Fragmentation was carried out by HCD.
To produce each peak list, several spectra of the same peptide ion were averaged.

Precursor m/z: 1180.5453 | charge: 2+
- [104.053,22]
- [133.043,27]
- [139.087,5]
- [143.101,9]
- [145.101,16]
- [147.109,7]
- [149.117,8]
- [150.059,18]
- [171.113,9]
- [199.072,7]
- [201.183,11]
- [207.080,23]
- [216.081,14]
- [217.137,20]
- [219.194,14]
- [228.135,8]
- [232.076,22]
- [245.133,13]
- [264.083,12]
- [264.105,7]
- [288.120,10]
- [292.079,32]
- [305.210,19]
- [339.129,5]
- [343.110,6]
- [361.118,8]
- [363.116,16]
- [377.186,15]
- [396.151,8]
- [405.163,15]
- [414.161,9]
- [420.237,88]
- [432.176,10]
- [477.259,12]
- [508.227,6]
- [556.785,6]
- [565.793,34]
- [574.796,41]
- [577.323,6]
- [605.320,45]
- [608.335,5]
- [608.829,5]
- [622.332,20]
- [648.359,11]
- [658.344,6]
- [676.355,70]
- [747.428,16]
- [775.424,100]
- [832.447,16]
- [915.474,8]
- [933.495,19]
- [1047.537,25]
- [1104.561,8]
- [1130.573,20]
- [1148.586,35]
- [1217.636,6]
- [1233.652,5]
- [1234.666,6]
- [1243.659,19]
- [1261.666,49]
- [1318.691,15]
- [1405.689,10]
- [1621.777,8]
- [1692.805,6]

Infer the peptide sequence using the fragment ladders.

Precursor m/z = 1180.5453, charge = 2+, neutral mass = 2359.076 Da.

y-ion ladder, read starting at the C-terminus, from H2O plus a proton (19.018):
y1 150.059: +131.041 = M
y2 207.080: +57.021 = G
y3 264.105: +57.025 = G
y4 377.186: +113.081 = L/I
y5 508.227: +131.041 = M
MH+ - last y ion: 1851.86 = an unread stretch

From the N-terminus, the b series, with one proton (1.007) as its origin:
b1 420.237: +419.230 = a mass that would fit D, after taking off the terminal +304.21
b2 477.259: +57.022 = G
b3 605.320: +128.061 = Q
b4 676.355: +71.035 = A
b5 775.424: +99.069 = V
b6 832.447: +57.023 = G
b7 933.495: +101.048 = T
b8 1047.537: +114.042 = N
b9 1148.586: +101.049 = T
b10 1261.666: +113.080 = L/I
b11 1318.691: +57.025 = G

From b 1318.691, y 508.227 and the neutral mass: 534.17 = an unread stretch

What the steps support is <gap 419.230>GQAVGTNTLG<gap 534.17>MLGGM; they leave the rest open. L = Leu or Ile.

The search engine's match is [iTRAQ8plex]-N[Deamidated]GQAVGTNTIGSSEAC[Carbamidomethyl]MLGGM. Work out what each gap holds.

[iTRAQ8plex]-N[Deamidated] accounts for the 419.230 gap (calc. 419.232).
SSEAC[Carbamidomethyl] accounts for the 534.17 gap (calc. 534.174).
Peptide mass: 2359.076 Da (calculated).

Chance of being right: 99%
Peak labels: 104.053 imm(M), 133.043 imm(C(cam)), 150.059 y1, 171.113 int(AV), 207.080 y2, 217.137 int(ML-CO), 228.135 int(AVG), 232.076 int(AC[Carbamidomethyl]), 245.133 int(ML), 264.083 int(C[Carbamidomethyl]M-CO), 264.105 y3, 288.120 int(SEA), 292.079 int(C[Carbamidomethyl]M), 305.210 whole tag, 343.110 int(EAC[Carbamidomethyl]-H2O), 361.118 int(EAC[Carbamidomethyl]), 363.116 int(AC[Carbamidomethyl]M), 377.186 y4, 405.163 int(C[Carbamidomethyl]ML), 420.237 b1, 477.259 b2, 508.227 y5, 577.323 a3, 605.320 b3, 648.359 a4, 658.344 b4-H2O, 676.355 b4, 747.428 a5, 775.424 b5, 832.447 b6, 915.474 b7-H2O, 933.495 b7, 1047.537 b8, 1130.573 b9-H2O, 1148.586 b9, 1243.659 b10-H2O, 1261.666 b10, 1318.691 b11, 1621.777 b14